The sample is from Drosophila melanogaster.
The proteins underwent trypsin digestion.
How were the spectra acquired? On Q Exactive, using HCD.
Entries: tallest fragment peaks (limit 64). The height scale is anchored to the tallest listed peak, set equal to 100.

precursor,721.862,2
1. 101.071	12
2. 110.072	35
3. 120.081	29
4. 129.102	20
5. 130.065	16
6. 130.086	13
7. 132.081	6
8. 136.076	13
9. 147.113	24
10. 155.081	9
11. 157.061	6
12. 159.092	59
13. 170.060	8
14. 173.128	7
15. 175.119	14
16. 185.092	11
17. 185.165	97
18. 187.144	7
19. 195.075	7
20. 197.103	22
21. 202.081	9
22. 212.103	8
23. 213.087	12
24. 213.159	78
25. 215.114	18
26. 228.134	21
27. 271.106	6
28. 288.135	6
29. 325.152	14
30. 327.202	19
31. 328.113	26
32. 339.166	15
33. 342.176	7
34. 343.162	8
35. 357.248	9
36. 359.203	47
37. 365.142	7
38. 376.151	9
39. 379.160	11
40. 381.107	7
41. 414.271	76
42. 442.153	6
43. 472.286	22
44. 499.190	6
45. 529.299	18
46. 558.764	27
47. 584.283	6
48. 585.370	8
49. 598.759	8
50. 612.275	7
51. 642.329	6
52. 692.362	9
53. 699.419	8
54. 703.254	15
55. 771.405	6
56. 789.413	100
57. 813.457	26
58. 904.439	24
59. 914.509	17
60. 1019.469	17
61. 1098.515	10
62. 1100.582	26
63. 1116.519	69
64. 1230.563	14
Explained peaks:
y1	147.113
y3	357.248
y4	414.271
y5	529.299
y6	692.362
y7	789.413
y8	904.439
y9	1019.469
y10	1116.519
y10(2+)	558.764
y11	1230.563
b2	213.159
b3	327.202
y1-18	129.102
y1-17	130.086
y7-18	771.405
y10-18	1098.515
a2	185.165
GP internal	155.081
PD-28 internal	185.092
NP internal	212.103
PD internal	213.087
LN internal	228.134
PDD internal	328.113
DPY internal	376.151
NPDD internal	442.153
PDDPYD internal	703.254
imm Y	136.076
Candidate: VLNPDDPYDGPIK (firm)
Elemental formula: C65H99N15O22
Intensity explained: 59%
Backbone bonds with an ion: 10 of 12
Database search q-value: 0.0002
Protein's organism: Drosophila melanogaster
Residues the ladder does not order: V1-L2, P11-I12